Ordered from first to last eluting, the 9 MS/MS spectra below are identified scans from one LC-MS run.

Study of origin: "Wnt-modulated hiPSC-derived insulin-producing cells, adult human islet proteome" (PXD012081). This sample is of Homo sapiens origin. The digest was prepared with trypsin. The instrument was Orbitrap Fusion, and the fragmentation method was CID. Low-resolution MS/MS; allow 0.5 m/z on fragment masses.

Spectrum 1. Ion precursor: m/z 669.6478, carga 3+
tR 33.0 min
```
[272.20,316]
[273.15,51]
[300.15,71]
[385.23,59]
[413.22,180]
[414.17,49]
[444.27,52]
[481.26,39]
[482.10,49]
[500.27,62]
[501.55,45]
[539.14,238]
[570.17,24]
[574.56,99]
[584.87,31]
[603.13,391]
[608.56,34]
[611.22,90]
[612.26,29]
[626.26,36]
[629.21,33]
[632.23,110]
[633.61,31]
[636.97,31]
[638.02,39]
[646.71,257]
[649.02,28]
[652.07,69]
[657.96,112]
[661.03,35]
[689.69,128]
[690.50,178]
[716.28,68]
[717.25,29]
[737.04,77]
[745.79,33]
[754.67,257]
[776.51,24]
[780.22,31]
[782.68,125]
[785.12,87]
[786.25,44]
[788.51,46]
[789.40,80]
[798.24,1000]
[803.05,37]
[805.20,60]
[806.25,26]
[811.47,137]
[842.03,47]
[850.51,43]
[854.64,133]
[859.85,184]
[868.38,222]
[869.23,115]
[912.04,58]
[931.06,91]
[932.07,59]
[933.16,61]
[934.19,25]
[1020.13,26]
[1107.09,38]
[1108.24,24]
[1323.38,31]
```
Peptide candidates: {"(ac)-AADISESSGADC(cam)K(tmt)GDPR": "secure, 99%"}
Error: +0.1 ppm
Explained intensity: 66%
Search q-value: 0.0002
Precursor neutral mass: 2005.922 Da
Order taken from the database: D11-K13, G14-D15, P16-R17
Peak annotations:
- y2, 272.20
- b3, 300.15
- b4, 413.22
- b4 isotope, 414.17
- y4, 444.27
- b5, 500.27
- y7++, 539.14
- y8++, 574.56
- y9++, 603.13
- b6-H2O, 611.22
- b6-H2O isotope, 612.26
- b6, 629.21
- y16+++, 632.23
- y10++, 646.71
- y11++, 689.69
- b7, 716.28
- b7 isotope, 717.25
- y12++, 754.67
- b13++, 782.68
- y13++, 798.24
- y14++, 854.64
- b15-NH3++ or b15-H2O++, 859.85
- b15++, 868.38
- y15++, 912.04

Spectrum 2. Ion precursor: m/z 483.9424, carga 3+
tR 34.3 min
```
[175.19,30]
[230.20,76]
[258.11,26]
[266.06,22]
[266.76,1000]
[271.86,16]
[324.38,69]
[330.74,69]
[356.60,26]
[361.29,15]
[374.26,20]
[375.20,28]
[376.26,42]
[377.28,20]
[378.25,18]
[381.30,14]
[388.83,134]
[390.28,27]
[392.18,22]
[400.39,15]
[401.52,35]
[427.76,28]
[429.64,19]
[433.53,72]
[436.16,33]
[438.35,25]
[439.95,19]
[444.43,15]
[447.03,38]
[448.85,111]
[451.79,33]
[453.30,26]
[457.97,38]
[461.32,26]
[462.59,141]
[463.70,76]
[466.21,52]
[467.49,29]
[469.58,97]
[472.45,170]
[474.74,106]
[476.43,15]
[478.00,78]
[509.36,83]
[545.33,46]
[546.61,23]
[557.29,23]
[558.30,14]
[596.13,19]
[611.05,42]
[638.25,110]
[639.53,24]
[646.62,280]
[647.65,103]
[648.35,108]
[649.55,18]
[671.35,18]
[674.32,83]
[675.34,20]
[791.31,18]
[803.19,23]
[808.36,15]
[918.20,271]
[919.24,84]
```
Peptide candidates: {"(tmt)-MLAEEDK(tmt)R": "secure, 99%"}
Error: -0.6 ppm
Explained intensity: 40%
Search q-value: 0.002
Precursor neutral mass: 1448.805 Da
Order taken from the database: M1-A3, E5-D6
Peak annotations:
- y1, 175.19
- y2++, 266.76
- y4++, 388.83
- y5++, 453.30
- b7++, 638.25
- b4, 674.32
- b4 isotope, 675.34
- b6, 918.20
- b6 isotope, 919.24

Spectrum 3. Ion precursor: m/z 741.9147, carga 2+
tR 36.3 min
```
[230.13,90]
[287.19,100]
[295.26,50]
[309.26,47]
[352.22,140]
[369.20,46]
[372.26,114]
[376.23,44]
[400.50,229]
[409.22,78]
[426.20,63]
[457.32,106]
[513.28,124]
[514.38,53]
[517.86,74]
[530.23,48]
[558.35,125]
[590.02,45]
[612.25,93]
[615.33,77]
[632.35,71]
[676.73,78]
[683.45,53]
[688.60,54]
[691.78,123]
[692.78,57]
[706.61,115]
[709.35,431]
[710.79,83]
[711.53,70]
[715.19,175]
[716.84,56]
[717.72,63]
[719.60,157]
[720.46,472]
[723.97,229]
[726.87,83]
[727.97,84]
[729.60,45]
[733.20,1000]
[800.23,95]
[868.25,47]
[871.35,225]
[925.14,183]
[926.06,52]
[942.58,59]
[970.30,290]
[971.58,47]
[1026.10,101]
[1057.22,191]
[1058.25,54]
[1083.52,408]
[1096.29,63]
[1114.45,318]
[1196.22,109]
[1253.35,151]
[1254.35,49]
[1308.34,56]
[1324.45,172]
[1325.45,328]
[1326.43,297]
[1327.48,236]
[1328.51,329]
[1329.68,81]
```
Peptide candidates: {"(tmt)-GLGTGQGAVSGPPR": "secure, 99%"}
Error: -0.3 ppm
Explained intensity: 47%
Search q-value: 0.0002
Precursor neutral mass: 1481.815 Da
Order taken from the database: Q6-G7, P12-R14
Peak annotations:
- b1, 287.19
- y3-NH3, 352.22
- y3, 369.20
- a2, 372.26
- y4-NH3, 409.22
- y4, 426.20
- b3, 457.32
- y5, 513.28
- y5 isotope, 514.38
- a4, 530.23
- b4, 558.35
- y6, 612.25
- b5, 615.33
- y7, 683.45
- a6, 715.19
- p-H2O++, 733.20
- b7, 800.23
- y9, 868.25
- b8, 871.35
- y10, 925.14
- y10 isotope, 926.06
- a9, 942.58
- b9, 970.30
- b10, 1057.22
- b10 isotope, 1058.25
- y12, 1083.52
- b11, 1114.45

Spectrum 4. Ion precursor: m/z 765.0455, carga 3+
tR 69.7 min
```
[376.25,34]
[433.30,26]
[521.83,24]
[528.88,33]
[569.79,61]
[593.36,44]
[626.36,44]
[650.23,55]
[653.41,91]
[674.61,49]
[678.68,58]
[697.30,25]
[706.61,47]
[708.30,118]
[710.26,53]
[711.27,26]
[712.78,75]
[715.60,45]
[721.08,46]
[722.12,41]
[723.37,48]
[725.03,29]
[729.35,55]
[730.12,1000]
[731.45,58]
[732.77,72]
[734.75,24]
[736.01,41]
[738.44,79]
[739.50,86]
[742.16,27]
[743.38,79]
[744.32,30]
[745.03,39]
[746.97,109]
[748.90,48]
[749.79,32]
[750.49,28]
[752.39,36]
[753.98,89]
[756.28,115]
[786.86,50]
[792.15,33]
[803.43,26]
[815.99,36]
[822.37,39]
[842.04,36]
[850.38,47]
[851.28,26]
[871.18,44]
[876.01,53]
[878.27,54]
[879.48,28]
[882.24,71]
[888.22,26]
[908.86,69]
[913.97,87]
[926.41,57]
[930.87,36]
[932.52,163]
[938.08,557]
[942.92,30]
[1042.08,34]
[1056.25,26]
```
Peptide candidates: {"(tmt)-THLEPAPYIC(cam)C(cam)EC(cam)GK(tmt)": "secure, 99%"}
Error: +1.7 ppm
Explained intensity: 8%
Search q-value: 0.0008
Precursor neutral mass: 2292.115 Da
Order taken from the database: T1-E4, P5-A6, P7-C10, C11-C13
Peak annotations:
- y1, 376.25
- y2, 433.30
- y9++, 708.30
- b4, 710.26
- b4 isotope, 711.27
- b6, 878.27
- y5, 882.24

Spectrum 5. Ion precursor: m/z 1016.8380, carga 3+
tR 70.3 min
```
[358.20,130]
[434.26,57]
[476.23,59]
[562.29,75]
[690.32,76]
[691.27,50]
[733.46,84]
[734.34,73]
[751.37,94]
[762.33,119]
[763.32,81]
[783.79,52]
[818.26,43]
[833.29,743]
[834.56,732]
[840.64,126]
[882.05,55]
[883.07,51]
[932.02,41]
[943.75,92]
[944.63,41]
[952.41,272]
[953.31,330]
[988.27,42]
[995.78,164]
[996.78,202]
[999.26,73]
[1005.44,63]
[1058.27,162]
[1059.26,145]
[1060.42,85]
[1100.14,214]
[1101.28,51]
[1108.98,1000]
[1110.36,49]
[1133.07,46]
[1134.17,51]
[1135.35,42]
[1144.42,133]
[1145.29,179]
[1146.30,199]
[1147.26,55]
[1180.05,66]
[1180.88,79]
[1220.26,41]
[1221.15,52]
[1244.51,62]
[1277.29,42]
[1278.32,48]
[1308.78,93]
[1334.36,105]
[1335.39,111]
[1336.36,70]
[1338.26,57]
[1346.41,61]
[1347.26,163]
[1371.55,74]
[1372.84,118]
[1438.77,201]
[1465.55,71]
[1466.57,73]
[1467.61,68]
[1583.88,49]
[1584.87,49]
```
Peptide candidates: {"(tmt)-QPPPLAPQSPQGGVMGGSNSNQQQQMR": "secure, 99%"}
Error: +1.8 ppm
Explained intensity: 46%
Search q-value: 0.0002
Precursor neutral mass: 3047.492 Da
Order taken from the database: P2-L5, P7-Q8, P10-V14, S18-N21, Q23-R27
Peak annotations:
- b1, 358.20
- y5, 690.32
- y13++, 733.46
- b5, 762.33
- y6, 818.26
- b6, 833.29
- y18-NH3++ or y18-H2O++, 943.75
- y18++, 952.41
- y19++, 995.78
- b8, 1058.27
- y21++, 1108.98
- y22++, 1144.42
- b9, 1145.29
- b22++, 1180.05
- y10, 1220.26
- y11, 1277.29
- y12, 1334.36
- y12 isotope, 1335.39
- y13, 1465.55
- b13-H2O, 1466.57
- b14, 1583.88
- b14 isotope, 1584.87

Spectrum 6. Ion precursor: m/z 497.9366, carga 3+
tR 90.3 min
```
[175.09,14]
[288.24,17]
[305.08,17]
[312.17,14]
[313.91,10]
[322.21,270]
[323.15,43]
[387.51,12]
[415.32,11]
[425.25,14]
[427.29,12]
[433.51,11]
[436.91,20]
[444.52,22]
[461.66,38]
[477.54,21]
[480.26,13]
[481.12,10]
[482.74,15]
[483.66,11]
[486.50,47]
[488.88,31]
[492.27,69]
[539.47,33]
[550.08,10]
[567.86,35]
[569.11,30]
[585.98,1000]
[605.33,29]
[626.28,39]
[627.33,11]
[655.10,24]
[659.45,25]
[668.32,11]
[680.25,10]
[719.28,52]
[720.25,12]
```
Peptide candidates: {"(tmt)-IFDNFSNLHR": "probable, 90%"}
Error: +3.1 ppm
Explained intensity: 8%
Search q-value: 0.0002
Precursor neutral mass: 1490.788 Da
Order taken from the database: I1-D3, S6-H9
Peak annotations:
- b3, 605.33
- y5, 626.28
- y5 isotope, 627.33
- b9++, 659.45
- b4, 719.28
- b4 isotope, 720.25

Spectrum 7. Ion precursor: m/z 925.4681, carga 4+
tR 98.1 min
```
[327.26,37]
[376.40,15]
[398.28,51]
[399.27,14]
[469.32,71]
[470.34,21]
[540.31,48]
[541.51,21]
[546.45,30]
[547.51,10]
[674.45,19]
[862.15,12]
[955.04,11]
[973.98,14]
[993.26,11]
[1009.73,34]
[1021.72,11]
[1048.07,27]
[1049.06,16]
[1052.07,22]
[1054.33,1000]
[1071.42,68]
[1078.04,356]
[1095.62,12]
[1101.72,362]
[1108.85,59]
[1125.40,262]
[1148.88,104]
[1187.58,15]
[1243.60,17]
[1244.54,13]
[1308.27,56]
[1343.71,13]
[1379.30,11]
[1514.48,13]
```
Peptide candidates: {"(ac)-AAAAAAAPSGGGGGGEEERLEEK(tmt)SEDQDLQGLK(tmt)": "probable, 90%"}
Error: -0.1 ppm
Explained intensity: 80%
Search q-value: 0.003
Precursor neutral mass: 3697.843 Da
Order taken from the database: A1-A3, P8-G14, G15-Q30, G31-L32
Peak annotations:
- b4, 327.26
- b5, 398.28
- b5 isotope, 399.27
- b6, 469.32
- b6 isotope, 470.34
- b7, 540.31
- b7 isotope, 541.51
- y3, 546.45
- y3 isotope, 547.51
- b14, 1009.73
- b30+++, 1052.07
- y26+++, 1054.33
- y27+++, 1078.04
- y28+++, 1101.72
- b32+++, 1108.85
- y30+++, 1148.88
- y18-H2O++, 1308.27

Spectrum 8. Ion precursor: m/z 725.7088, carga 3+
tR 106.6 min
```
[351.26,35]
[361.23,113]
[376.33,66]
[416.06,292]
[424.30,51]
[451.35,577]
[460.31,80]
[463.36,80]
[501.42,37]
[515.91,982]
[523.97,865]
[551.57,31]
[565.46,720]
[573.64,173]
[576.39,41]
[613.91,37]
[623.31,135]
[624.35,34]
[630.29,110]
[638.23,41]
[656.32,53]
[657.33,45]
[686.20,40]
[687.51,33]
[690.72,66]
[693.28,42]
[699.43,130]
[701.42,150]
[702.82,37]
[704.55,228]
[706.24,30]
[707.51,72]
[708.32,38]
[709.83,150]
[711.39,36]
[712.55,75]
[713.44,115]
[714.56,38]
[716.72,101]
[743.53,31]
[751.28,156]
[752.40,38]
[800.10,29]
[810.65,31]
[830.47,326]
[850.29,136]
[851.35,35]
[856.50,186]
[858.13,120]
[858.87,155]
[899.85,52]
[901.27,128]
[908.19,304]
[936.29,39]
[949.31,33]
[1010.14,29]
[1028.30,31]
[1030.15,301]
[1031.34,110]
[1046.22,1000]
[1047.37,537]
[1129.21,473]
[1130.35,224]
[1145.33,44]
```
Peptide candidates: {"(tmt)-EAAEAEAEVPVVQYVGER": "secure, 99%"}
Error: -0.6 ppm
Explained intensity: 66%
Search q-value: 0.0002
Precursor neutral mass: 2174.105 Da
Order taken from the database: E1-E4, G16-R18
Peak annotations:
- y3, 361.23
- b7++, 451.35
- y4, 460.31
- y9++, 523.97
- b9++, 565.46
- y10++, 573.64
- b10++, 613.91
- y5, 623.31
- y5 isotope, 624.35
- b4, 630.29
- b5, 701.42
- y6, 751.28
- y6 isotope, 752.40
- b6, 830.47
- y7, 850.29
- y7 isotope, 851.35
- b14++, 858.87
- b7, 901.27
- b15++, 908.19
- y8, 949.31
- b8, 1030.15
- b8 isotope, 1031.34
- y9, 1046.22
- y9 isotope, 1047.37
- b9, 1129.21
- b9 isotope, 1130.35

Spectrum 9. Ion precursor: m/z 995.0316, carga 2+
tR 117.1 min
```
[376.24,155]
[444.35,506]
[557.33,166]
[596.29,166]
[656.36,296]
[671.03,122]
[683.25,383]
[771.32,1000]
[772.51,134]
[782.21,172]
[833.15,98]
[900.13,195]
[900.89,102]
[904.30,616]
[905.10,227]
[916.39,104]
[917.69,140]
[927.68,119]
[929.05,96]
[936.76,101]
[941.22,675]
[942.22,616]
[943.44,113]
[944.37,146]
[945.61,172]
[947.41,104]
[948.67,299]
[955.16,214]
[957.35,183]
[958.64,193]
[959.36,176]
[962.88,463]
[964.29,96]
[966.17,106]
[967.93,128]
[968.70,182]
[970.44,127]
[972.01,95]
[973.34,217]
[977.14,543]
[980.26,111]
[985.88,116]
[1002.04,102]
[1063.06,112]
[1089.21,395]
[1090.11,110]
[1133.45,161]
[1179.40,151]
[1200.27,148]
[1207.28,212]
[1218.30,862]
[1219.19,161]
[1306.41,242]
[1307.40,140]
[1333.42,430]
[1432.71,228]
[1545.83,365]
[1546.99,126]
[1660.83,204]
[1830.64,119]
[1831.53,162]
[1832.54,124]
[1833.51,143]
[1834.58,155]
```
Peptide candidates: {"(tmt)-VDLVDESGYVSGYK(tmt)": "secure, 99%"}
Error: -1.1 ppm
Explained intensity: 47%
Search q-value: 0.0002
Precursor neutral mass: 1988.049 Da
Order taken from the database: S7-G8, G12-Y13
Peak annotations:
- y1, 376.24
- b2, 444.35
- b3, 557.33
- y3, 596.29
- b4, 656.36
- y4, 683.25
- b5, 771.32
- b5 isotope, 772.51
- y5, 782.21
- b6, 900.13
- y6, 945.61
- p-H2O++, 985.88
- y8, 1089.21
- y8 isotope, 1090.11
- b9, 1207.28
- y9, 1218.30
- y9 isotope, 1219.19
- b10, 1306.41
- b10 isotope, 1307.40
- y10, 1333.42
- y11 or b12-H2O, 1432.71
- y12, 1545.83
- y12 isotope, 1546.99
- y13, 1660.83